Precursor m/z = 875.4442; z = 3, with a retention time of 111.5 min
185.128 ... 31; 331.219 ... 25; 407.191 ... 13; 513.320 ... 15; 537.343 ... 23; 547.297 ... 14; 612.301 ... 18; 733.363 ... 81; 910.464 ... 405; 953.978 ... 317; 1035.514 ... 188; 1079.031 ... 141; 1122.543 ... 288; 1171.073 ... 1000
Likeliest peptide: IAVPSSYSPTVALDYVLDADTDRR [90%]
Modified residues: none | Theoretical neutral mass: 2623.3130 Da | Mass error: -0.8 ppm | Bonds covered: 11 of 23 | From protein: Integrin alpha-7 (ITGA7, Q13683) | Precursor neutral mass: 2623.311 Da | Termini: one end was not made by the enzyme | Order taken from the database: I1-A2, P9-D14, Y15-D18, A19-D20, T21-D22
Matched peaks: 185.128 -> b2, 331.219 -> y2, 547.297 -> y4, 612.301 -> y10^2, 733.363 -> y6, 910.464 -> y16^2, 953.978 -> y17^2, 1035.514 -> y18^2, 1079.031 -> y19^2, 1122.543 -> y20^2, 1171.073 -> y21^2

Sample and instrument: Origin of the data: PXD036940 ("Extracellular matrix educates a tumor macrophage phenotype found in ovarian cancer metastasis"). The sample was sourced from Homo sapiens. Experimental condition: clinical group: ovarian cancer metastasis; extract: ECM enrichment, urea solubilization, trypsin digest. Protease for the digest: trypsin. For these measurements the instrument was Q Exactive.